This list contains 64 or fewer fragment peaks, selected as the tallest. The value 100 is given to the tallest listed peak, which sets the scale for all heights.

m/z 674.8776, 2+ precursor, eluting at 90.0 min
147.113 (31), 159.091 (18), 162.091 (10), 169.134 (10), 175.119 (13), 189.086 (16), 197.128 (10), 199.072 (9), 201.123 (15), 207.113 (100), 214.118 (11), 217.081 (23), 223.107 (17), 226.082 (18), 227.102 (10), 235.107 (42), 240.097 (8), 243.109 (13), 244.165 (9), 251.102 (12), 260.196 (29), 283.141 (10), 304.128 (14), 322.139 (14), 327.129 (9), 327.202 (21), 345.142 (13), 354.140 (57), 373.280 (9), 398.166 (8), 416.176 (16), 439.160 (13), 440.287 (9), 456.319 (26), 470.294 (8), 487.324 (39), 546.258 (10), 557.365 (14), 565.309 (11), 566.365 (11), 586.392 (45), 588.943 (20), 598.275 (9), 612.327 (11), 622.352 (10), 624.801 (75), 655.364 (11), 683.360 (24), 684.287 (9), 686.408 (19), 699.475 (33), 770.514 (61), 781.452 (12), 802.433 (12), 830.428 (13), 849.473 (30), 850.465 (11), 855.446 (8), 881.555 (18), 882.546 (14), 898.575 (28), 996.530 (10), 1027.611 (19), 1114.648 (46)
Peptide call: AYSEQAIVNLLK
Probability correct: 99%
Alternative assignments: none
Molecular formula: C61H101N15O19 | Theoretical neutral mass: 1347.7398 Da | Precursor mass error: +0.6 ppm | Bond coverage: 10 of 11 | Precursor neutral mass: 1347.741 Da | Residues whose order the peaks leave open: A1-Y2
Annotation:
147.113 31 y1
159.091 18 n/a
162.091 10 n/a
169.134 10 n/a
175.119 13 n/a
189.086 16 int. SE-CO
197.128 10 n/a
199.072 9 int. SE-H2O
201.123 15 n/a
207.113 100 a2
214.118 11 int. VN
217.081 23 int. SE
223.107 17 int. YS-CO
226.082 18 n/a
227.102 10 n/a
235.107 42 b2
240.097 8 n/a
243.109 13 n/a
244.165 9 n/a
251.102 12 int. YS
260.196 29 y2
283.141 10 n/a
304.128 14 b3-H2O
322.139 14 b3
327.129 9 int. SEQ-H2O
327.202 21 int. IVN
345.142 13 int. SEQ
354.140 57 n/a
373.280 9 y3
398.166 8 n/a
416.176 16 int. SEQA
439.160 13 n/a
440.287 9 int. IVNL
456.319 26 n/a
470.294 8 y4-NH3
487.324 39 y4
546.258 10 n/a
557.365 14 n/a
565.309 11 n/a
566.365 11 n/a
586.392 45 y5
588.943 20 n/a
598.275 9 n/a
612.327 11 n/a
622.352 10 n/a
624.801 75 n/a
655.364 11 n/a
683.360 24 n/a
684.287 9 n/a
686.408 19 n/a
699.475 33 y6
770.514 61 y7
781.452 12 n/a
802.433 12 n/a
830.428 13 n/a
849.473 30 n/a
850.465 11 n/a
855.446 8 n/a
881.555 18 n/a
882.546 14 n/a
898.575 28 y8
996.530 10 n/a
1027.611 19 y9
1114.648 46 y10

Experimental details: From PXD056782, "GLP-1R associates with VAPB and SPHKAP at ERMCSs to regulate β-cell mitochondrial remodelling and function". organism=Rattus norvegicus. Peptides were produced with trypsin as the protease. The instrument in this experiment was Q Exactive; ions were fragmented by HCD.